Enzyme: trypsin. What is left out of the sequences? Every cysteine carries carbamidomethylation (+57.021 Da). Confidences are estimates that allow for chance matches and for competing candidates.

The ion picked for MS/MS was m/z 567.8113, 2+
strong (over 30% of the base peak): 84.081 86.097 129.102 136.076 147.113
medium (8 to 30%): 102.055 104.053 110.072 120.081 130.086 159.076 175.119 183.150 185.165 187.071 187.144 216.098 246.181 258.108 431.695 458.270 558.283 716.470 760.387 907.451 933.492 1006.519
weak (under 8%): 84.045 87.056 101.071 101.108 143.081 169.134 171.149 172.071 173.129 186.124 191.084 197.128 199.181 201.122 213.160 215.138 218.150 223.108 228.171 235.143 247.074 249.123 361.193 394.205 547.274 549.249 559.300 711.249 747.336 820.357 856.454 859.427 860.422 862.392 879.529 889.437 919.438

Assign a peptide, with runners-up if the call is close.
KVFNVGDEVK - 99%

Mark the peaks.
147.113 (y1), 246.181 (y2), 547.274 (y5), 907.451 (y8), 1006.519 (y9), 228.171 (b2), 889.437 (b8), 129.102 (y1-H2O), 130.086 (y1-NH3), 101.108 (a1), 559.300 (precursor-NH3^2), 84.045 (E-H2O immonium), 84.081 (K-NH3 immonium), 87.056 (N immonium), 102.055 (E immonium), 120.081 (F immonium)

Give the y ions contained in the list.
y1, y2, y5, y8 and y9.